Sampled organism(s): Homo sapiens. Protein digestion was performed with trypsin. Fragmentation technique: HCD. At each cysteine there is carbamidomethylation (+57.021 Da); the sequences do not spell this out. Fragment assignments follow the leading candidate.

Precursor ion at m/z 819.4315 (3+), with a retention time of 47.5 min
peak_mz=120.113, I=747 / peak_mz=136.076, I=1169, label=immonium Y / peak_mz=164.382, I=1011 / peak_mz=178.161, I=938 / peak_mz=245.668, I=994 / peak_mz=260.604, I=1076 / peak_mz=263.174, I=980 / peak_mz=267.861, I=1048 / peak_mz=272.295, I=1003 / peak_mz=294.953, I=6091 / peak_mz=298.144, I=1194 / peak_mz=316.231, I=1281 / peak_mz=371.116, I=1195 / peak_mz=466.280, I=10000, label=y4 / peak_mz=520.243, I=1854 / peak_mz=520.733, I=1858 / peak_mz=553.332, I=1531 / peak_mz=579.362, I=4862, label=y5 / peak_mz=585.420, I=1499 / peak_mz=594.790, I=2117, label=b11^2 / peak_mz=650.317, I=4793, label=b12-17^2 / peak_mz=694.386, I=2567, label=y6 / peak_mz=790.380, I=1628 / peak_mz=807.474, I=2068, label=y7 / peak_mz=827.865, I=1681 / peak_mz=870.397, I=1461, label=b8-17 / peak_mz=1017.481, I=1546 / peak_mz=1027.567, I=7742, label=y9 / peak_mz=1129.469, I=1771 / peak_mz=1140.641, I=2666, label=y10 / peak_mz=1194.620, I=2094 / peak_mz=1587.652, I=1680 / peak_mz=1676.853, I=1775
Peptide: QHEAQHGVTSLQLGYIDLPPPR
Probability: 90%
Mods: none; Chemical formula: C109H170N32O33; Calculated monoisotopic mass: 2455.2608 Da; Error: +4.8 ppm; Share of listed intensity explained: 52%; Organism: Homo sapiens; Measured neutral mass: 2455.273 Da